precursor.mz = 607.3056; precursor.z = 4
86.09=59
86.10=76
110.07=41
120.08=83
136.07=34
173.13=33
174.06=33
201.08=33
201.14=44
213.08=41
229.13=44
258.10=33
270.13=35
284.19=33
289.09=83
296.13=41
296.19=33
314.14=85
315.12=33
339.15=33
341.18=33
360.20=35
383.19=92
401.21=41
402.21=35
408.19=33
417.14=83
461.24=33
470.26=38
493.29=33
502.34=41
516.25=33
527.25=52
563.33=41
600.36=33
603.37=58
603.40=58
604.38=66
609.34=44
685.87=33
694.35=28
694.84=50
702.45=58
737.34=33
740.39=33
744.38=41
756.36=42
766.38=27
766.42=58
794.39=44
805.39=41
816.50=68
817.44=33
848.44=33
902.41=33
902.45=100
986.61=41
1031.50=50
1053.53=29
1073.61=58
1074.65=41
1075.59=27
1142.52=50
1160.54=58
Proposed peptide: LSLEAIPDTVNLEEPFHITC(+57.02)K - fairly confident, 90%
Mods: carbamidomethylation on C20
Theoretical neutral mass: 2425.2199 Da
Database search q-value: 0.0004
From protein: Trafficking protein particle complex subunit 13 (TRAPPC13, A5PLN9)
Residues: 308-328
Neutral mass: 2425.193 Da
Order taken from the database: L1-D8, T9-V10, N11-L12, F16-I18, T19-K21
Fragment matches:
y7: 902.45
immonium F: 120.08
y9: 1160.54
y8: 1031.50
y9-H2O: 1142.52
y13++: 794.39
immonium H: 110.07
y6: 805.39
a2: 173.13
b3-H2O: 296.19
y3: 408.19
y8++: 516.25
y11++: 694.35

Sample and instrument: Organism of origin: Homo sapiens. Conditions of this sample: material: induced pluripotent stem cells; strain: 32R1-P32. The proteins underwent trypsin digestion. MS instrument: TripleTOF 5600.